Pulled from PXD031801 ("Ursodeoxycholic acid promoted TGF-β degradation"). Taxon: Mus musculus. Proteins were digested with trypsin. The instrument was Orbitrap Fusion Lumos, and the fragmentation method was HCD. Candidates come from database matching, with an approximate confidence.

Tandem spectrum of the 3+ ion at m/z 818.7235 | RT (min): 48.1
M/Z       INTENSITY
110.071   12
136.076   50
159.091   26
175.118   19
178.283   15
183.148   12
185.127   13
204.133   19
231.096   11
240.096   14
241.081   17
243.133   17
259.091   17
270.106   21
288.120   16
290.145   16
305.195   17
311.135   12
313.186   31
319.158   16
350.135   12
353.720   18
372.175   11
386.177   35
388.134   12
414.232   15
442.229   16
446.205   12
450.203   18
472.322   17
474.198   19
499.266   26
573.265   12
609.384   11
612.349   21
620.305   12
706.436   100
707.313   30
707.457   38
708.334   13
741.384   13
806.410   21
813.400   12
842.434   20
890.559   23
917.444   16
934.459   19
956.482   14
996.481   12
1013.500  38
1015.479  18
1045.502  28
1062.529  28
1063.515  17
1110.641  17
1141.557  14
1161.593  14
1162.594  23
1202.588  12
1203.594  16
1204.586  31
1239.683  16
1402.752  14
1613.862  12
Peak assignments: 175.118 is y(1) +R, 386.177 is y(3) +ND(-18.01), 499.266 is y(4) +I, 612.349 is y(5) +L, 741.384 is y(6) +E, 842.434 is y(7) +T, 956.482 is y(8) +N, 1013.500 is y(9) +G, 1141.557 is y(10) +Q, 185.127 is b(2) +IA, 313.186 is b(3) +Q, 813.400 is b(7), 996.481 is y(9)-NH3, 372.175 is int(LEE), 388.134 is int(EEE), 442.229 is int(AQLE)
Best candidate: IAQLEEELEEEQGNTELIND(-18.01)R (confidence 75%)
Measured neutral mass: 2453.149 Da